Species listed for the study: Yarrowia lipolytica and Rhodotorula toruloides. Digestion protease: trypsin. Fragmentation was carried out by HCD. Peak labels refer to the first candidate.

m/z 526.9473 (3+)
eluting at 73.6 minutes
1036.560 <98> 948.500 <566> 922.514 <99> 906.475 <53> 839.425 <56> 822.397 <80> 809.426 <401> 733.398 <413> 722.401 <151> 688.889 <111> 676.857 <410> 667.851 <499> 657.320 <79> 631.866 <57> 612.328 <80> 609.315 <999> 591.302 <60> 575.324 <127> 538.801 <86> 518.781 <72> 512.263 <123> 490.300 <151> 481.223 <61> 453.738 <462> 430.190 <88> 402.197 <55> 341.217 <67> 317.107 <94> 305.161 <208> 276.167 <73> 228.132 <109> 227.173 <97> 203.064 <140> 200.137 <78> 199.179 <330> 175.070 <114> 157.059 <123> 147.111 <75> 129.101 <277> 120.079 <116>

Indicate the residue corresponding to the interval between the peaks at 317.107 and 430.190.
A gap of 113.083 fits leucine or isoleucine (L/I), residue mass 113.084.

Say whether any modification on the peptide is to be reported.
No, none to report.

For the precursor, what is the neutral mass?
The calculation (m/z − 1.00728) × 3 returns 1577.820 Da.

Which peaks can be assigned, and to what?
{"147.11": "y1 +K", "512.26": "y4 +PMH", "609.32": "y5 +P", "305.16": "y5(2+)", "722.40": "y6 +L", "809.43": "y7 +S", "922.51": "y8 +L", "1036.56": "y9 +N", "518.78": "y9(2+)", "575.32": "y10(2+) +L", "631.87": "y11(2+) +L", "688.89": "y12(2+) +N", "203.06": "b2 +SD", "317.11": "b3 +N", "430.19": "b4 +L", "657.32": "b6 +LN", "129.10": "y1-18", "839.43": "b8-18", "175.07": "a2", "402.20": "a4", "199.18": "int. LL-28", "200.14": "int. NL-28", "227.17": "int. LL", "228.13": "int. NL", "341.22": "int. NLL"}

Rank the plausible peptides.
SDNLLNLSLPPMHK (firm)

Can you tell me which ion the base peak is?
m/z 609.315 is due to y5, that is, the last 5 residues (PPMHK), charge 1+.